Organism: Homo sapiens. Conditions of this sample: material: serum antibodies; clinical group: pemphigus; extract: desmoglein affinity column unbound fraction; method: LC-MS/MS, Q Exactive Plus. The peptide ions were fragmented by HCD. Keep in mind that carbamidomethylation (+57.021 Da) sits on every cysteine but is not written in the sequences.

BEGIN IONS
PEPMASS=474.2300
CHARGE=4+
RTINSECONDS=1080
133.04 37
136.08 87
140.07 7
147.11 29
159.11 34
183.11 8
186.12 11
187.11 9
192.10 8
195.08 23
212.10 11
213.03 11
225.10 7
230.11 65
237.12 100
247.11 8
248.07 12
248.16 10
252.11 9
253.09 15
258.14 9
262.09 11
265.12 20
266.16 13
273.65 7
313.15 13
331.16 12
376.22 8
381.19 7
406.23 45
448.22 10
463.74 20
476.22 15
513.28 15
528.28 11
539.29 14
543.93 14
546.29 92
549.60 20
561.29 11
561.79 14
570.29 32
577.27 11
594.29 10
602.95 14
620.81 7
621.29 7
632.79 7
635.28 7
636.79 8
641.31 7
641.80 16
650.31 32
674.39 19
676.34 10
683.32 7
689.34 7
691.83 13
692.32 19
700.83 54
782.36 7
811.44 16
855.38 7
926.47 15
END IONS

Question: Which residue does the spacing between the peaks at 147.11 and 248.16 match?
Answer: The distance between the peaks is 101.05, which fits the residue mass of threonine (T), 101.05.

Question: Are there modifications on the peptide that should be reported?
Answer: No, none to report.

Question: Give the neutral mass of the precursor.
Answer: It comes to 1892.891 Da, via (m/z − 1.00728) × 4.

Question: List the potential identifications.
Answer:
- TKTYTCNVDHKPSNTK, 0.90

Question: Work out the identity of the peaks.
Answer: y1 (147.11), y2 (248.16), y5 (546.29), y5 2+ (273.65), y6 (674.39), y7 (811.44), y7 2+ (406.23), y8 (926.47), y8 2+ (463.74), y9 2+ (513.28), y10 2+ (570.29), y11 2+ (650.31), y12 2+ (700.83), y13 2+ (782.36), y5-H2O (528.28), y10-H2O 2+ (561.29), y10-NH3 2+ (561.79), y11-H2O 2+ (641.31), y11-NH3 2+ (641.80), y12-H2O 2+ (691.83), y12-NH3 2+ (692.32), b8-NH3 2+ (476.22), DH-CO internal (225.10), TY-CO internal (237.12), TY-H2O internal (247.11), DH internal (253.09), TC internal (262.09), TY internal (265.12), HK internal (266.16), DHK internal (381.19), imm C(cam) (133.04), imm Y (136.08)

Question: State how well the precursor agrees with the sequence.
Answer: The calculated m/z comes out at 474.2335, for an error of -7.5 ppm.

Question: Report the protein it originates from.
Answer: Immunoglobulin heavy constant gamma 4 (IGHG4, P01861), residues 78 to 93.

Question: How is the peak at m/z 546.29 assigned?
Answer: m/z 546.29 = y5; the last 5 residues (PSNTK), charge 1+.